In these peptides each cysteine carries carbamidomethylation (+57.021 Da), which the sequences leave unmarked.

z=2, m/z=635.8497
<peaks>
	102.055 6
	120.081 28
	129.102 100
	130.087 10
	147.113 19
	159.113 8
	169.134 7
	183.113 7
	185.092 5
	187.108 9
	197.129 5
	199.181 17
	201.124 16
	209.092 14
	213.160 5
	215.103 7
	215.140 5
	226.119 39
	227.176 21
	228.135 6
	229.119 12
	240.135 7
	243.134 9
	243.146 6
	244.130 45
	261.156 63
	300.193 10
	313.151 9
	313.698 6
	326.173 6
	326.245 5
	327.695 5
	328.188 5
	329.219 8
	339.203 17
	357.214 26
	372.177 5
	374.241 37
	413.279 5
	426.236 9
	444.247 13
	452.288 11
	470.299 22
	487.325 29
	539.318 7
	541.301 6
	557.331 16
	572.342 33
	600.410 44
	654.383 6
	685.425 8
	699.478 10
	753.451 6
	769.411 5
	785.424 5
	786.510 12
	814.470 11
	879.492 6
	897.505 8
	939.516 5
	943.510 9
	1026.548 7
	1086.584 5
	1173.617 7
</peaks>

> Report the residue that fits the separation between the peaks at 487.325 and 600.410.
The interval measures 113.085 and matches leucine or isoleucine (L/I), residue mass 113.084.

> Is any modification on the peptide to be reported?
Yes. To report: phosphorylation on Y4.

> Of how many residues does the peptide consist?
10 residues.

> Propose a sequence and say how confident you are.
KDLY[Phospho]ALLNIK
Estimated confidence: 98%

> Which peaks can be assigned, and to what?
y1-H2O: 129.102
y1-NH3: 130.087
y1: 147.113
b2-H2O: 226.119
b2: 244.130
a3: 329.219
b3-H2O: 339.203
b3: 357.214
y3: 374.241
y4-NH3: 470.299
y4: 487.325
y5: 600.410

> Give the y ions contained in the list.
y1, y3, y4 and y5.